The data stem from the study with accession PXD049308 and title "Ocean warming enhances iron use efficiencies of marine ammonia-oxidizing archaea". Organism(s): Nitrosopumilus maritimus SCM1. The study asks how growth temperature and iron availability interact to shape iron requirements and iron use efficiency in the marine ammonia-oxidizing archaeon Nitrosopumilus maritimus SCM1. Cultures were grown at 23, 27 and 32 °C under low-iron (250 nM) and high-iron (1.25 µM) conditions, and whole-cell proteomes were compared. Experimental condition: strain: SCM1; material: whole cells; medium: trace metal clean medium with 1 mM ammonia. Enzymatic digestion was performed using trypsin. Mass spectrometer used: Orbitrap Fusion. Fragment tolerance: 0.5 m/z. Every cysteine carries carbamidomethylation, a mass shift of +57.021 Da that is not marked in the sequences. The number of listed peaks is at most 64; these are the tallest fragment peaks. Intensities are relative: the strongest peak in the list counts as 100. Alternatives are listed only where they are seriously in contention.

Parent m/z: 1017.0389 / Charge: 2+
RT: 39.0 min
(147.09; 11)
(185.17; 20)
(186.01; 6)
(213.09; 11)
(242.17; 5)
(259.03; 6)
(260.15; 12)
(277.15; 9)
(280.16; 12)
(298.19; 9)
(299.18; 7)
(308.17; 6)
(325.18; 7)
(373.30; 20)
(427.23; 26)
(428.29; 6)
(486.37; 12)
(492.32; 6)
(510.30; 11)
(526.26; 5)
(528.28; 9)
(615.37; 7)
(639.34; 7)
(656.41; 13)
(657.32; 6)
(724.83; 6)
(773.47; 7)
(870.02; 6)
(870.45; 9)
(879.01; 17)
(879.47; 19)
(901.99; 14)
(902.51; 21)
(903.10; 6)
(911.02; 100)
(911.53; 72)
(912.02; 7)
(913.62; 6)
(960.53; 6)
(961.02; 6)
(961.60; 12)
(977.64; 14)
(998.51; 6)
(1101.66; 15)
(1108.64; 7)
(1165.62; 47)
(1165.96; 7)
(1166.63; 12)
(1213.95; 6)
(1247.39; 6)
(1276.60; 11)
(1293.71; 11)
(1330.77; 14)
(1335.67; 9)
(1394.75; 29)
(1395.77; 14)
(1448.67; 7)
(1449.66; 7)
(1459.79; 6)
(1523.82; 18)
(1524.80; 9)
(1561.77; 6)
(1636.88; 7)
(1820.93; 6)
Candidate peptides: {"IVPSLETQGMGM(ox)SAEILLK": "likely", "IVPSLETQGM(ox)GMSAEILLK": "long shot"}
Species: Nitrosopumilus maritimus
Assignments for the leading candidate: 147.09 y(1)+ +K, 260.15 y(2)+ +L, 373.30 y(3)+ +L, 486.37 y(4)+ +I, 615.37 y(5)+ +E, 773.47 y(7)+ +SA, 977.64 y(9)+ +GM(ox), 1108.64 y(10)+ +M, 1165.62 y(11)+ +G, 1293.71 y(12)+ +Q, 1394.75 y(13)+ +T, 1523.82 y(14)+ +E, 1636.88 y(15)+ +L, 1820.93 y(17)+ +PS, 911.02 y(17)++, 213.09 b(2)+ +IV, 510.30 b(5)+ +PSL, 639.34 b(6)+ +E, 242.17 y(2)-H2O+, 902.51 y(8)-H2O+, 1276.60 y(12)-NH3+, 901.99 y(17)-H2O++, 492.32 b(5)-H2O+, 1330.77 b(13)-NH3+, 185.17 a(2)+, 1395.77 y(13)+ 13C, 1524.80 y(14)+ 13C